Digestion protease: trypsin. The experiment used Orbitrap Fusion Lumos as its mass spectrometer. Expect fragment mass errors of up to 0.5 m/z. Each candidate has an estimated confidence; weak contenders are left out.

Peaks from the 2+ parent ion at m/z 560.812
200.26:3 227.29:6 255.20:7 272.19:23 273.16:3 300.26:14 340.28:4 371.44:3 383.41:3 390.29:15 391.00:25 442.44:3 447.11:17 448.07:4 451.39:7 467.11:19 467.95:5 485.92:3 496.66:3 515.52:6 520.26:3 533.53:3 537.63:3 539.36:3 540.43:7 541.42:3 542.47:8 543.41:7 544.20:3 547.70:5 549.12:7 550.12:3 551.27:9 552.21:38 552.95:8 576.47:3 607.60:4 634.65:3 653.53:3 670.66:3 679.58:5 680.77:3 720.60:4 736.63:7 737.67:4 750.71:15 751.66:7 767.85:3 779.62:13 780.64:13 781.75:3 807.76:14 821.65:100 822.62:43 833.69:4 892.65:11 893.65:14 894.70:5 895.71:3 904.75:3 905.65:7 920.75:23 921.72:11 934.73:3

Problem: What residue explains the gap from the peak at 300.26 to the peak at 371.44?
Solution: They sit 71.18 apart, and that matches alanine (A) (residue mass 71.04).

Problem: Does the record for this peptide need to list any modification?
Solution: Nope.

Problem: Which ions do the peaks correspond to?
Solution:
451.39	y3
679.58	y5
750.71	y6
821.65	y7
934.73	y8
300.26	b2
371.44	b3
442.44	b4
670.66	b6
833.69	b7
539.36	b5-H2O
272.19	a2
552.21	prec-H2O^2
751.66	y6 M+1
822.62	y7 M+1

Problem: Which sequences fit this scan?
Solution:
#1 WIAADLYLR (confidence 99%)

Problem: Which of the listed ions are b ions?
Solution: b2, b3, b4, b6 and b7.

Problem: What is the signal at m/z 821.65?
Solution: It is y7 at m/z 821.65: the last 7 residues (AADLYLR), charge 1+.

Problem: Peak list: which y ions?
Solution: y3, y5, y6, y7 and y8.

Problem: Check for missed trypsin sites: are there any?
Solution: No.